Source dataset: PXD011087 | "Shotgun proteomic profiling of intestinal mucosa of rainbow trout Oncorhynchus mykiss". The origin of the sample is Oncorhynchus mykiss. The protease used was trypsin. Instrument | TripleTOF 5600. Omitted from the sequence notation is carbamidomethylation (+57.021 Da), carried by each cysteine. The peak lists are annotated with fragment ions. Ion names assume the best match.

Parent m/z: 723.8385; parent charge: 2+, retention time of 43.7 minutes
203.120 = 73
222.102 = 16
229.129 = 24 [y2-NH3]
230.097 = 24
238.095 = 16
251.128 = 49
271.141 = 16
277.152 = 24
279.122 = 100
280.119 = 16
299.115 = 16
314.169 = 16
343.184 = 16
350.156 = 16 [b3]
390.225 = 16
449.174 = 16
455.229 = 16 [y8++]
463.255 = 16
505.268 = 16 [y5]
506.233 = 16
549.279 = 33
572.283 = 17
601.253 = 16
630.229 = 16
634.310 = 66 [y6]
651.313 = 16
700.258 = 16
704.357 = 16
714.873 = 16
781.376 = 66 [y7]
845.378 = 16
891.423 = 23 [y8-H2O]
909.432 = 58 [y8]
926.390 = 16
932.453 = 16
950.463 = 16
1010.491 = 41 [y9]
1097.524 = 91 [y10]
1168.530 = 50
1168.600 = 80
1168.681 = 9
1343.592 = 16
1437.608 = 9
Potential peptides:
1) FMASTQFEATSAR: 0.99
Precursor error: +1.1 ppm | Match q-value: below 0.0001 | Measured neutral mass: 1445.662 Da